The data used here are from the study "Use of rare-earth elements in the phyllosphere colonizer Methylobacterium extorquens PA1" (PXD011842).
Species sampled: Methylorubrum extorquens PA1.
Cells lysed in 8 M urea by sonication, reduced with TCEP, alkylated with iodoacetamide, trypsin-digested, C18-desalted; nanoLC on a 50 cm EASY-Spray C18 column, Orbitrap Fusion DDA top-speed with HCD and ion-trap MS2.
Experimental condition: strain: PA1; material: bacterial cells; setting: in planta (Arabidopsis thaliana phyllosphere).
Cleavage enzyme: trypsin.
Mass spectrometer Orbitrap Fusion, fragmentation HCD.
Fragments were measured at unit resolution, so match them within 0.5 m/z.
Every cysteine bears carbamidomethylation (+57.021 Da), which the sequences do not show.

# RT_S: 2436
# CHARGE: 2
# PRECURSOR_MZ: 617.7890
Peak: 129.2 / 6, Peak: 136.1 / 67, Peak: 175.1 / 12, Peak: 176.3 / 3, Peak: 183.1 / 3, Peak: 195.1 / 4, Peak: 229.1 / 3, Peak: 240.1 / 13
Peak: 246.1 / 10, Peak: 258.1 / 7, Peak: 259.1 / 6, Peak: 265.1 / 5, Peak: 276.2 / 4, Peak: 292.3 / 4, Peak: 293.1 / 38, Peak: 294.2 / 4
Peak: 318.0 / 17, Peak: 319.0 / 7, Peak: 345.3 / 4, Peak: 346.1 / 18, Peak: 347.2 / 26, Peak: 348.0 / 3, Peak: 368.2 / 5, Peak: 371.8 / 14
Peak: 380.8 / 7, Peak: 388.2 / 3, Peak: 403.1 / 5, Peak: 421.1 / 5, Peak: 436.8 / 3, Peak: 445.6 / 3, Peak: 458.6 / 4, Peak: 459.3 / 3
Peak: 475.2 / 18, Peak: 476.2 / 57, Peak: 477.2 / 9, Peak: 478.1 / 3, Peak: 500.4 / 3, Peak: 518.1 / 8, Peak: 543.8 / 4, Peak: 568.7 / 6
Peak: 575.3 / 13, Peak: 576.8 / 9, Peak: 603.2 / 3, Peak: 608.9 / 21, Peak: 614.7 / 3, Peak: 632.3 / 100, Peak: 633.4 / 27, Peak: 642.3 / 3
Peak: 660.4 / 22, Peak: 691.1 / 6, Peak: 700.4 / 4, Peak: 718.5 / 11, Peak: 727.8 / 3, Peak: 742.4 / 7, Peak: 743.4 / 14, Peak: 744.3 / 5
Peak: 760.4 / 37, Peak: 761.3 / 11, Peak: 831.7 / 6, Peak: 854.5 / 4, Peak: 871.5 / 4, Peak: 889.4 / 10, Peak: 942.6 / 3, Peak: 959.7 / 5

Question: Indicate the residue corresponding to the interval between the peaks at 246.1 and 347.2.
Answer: The spacing of 101.1 matches threonine (T), whose residue mass is 101.0.

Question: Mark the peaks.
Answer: y1 (175.1), y2 (246.1), y3 (347.2), y4 (476.2), y5 (575.3), y6 (632.3), y7 (760.4), y7^2+ (380.8), y8 (889.4), b2 (183.1), b3 (346.1), b4 (475.2), b5 (603.2), b6 (660.4), y2-NH3 (229.1), y4-NH3 (459.3), y7-NH3 (743.4), y7-H2O^2+ (371.8), b6-H2O (642.3), prec-H2O^2+ (608.9), imm Y (136.1), y4 13C (477.2), y6 13C (633.4), y7-NH3 13C (744.3), y7 13C (761.3)

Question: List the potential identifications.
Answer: [-17.0265]-QAYEQGVETAR (99%)